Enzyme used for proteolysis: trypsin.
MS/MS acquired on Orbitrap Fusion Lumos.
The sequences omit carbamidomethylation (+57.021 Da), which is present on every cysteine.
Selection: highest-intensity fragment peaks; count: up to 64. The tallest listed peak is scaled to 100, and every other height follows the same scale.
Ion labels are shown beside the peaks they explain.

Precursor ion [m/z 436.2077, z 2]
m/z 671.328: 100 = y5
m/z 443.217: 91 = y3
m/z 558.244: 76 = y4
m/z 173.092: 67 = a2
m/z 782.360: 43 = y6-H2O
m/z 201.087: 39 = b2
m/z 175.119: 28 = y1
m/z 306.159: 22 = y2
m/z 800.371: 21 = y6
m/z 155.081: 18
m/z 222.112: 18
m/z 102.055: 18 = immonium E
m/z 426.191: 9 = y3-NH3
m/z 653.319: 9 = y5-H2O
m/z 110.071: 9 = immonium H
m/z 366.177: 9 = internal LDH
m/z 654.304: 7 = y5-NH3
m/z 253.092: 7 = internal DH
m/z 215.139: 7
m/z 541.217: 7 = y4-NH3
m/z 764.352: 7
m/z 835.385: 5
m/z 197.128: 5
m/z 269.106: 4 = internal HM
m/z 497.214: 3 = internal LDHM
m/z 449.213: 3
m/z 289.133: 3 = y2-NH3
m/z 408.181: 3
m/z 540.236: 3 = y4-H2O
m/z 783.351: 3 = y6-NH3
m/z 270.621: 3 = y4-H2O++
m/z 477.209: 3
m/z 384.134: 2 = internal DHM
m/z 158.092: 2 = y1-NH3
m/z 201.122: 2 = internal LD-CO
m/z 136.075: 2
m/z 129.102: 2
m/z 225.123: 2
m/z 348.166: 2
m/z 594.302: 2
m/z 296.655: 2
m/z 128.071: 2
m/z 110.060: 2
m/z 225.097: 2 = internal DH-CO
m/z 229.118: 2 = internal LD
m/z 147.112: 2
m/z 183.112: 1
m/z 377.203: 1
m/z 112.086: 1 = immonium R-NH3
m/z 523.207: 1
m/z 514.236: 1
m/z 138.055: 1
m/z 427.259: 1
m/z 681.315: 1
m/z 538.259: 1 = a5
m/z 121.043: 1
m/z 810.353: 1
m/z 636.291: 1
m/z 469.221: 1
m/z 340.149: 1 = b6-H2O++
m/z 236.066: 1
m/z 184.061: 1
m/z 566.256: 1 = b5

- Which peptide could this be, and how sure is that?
  AELDHMR [99%]

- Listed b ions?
  b2 and b5.

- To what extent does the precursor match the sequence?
  Theoretical m/z 436.2082; mass error -1.1 ppm.